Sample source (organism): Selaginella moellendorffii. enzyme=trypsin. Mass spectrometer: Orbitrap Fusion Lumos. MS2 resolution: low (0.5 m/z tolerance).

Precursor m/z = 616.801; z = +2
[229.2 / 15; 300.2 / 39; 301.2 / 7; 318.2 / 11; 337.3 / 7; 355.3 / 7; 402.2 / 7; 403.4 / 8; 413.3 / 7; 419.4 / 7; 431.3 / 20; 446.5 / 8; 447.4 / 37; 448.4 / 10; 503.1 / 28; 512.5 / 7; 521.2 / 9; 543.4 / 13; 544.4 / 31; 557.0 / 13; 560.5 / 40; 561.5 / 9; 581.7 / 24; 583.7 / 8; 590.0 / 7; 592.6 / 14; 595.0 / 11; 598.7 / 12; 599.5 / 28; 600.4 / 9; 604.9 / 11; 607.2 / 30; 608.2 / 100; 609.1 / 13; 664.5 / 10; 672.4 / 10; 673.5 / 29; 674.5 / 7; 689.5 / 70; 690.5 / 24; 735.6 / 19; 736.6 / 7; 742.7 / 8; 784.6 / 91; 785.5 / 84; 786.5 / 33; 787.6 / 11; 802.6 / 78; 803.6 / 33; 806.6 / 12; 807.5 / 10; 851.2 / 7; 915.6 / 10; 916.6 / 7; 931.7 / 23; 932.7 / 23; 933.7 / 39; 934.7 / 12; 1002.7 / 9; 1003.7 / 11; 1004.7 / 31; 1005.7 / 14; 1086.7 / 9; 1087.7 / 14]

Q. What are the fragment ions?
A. b2 = 229.2; b3 = 300.2; y3 = 318.2; y7(2+) = 402.2; a4 = 403.4; b4-18 = 413.3; b4 = 431.3; y4 = 446.5; y9(2+) = 503.1; y5-17 = 543.4; b5 = 544.4; y5 = 560.5; y5 M+1 = 561.5; precursor-18(2+) = 608.2; y6-17 = 672.4; b6 = 673.5; b6 M+1 = 674.5; y6 = 689.5; y6 M+1 = 690.5; y7 = 802.6; y7 M+1 = 803.6; b8 = 915.6; y8 = 933.7; y8 M+1 = 934.7; y9 = 1004.7; y9 M+1 = 1005.7; b10 = 1086.7

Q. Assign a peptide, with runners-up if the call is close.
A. LDAMLENQGNK
Probability: 0.99
Alternatives: none found

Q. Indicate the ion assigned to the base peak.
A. The peak at m/z 608.2 is assigned to precursor-18(2+), which represents the whole peptide after loss of water.